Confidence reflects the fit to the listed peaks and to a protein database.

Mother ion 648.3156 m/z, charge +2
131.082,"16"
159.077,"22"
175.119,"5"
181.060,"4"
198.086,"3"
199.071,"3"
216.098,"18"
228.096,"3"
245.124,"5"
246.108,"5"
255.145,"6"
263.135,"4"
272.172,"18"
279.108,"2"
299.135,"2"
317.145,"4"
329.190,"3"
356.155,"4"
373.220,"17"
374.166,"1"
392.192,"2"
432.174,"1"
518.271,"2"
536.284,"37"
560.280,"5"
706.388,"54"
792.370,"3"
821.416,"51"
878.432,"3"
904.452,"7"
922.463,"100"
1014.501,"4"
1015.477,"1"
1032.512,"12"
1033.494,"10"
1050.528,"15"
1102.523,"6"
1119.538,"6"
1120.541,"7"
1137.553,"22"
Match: SASQTDGIYTPR
Reliability: 99%
Competing matches: none close
Modifications: none | Bonds covered: 9 of 11 | Protein's organism: Trichoplusia ni | Precursor neutral mass: 1294.617 Da | Termini: one end was not made by the enzyme | Order not fixed by the main ion series: S1-A2, G7-I8
Identified fragments:
ion	m/z
y8	922.463
y6	706.388
y7	821.416
y4	536.284
b2	159.077
y10	1137.553
y2	272.172
int(SQ)	216.098
y3	373.220
a2	131.082
y9	1050.528
y9-H2O	1032.512
y9-NH3	1033.494
y8-H2O	904.452
y10-H2O isotope	1120.541
y10-H2O	1119.538
y2-NH3	255.145
y1	175.119
b3	246.108
y10-H2O 2+	560.280
b4-H2O	356.155
int(SQT)	317.145
b3-H2O	228.096
int(SQ-H2O)	198.086
y4-H2O	518.271
int(SQT-H2O)	299.135
int(SQTD)	432.174
b4	374.166

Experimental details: The study's record names Spodoptera frugiperda and Trichoplusia ni. Recorded for this sample: strain: High Five; material: cells; extract: tryptic peptides, high pH reversed-phase prefractionated; method: MaxQuant Andromeda peak list, HCD FTMS. Digest: trypsin. These are deconvoluted peaks, so an ion of higher charge, the precursor included, can appear at its 1+ m/z.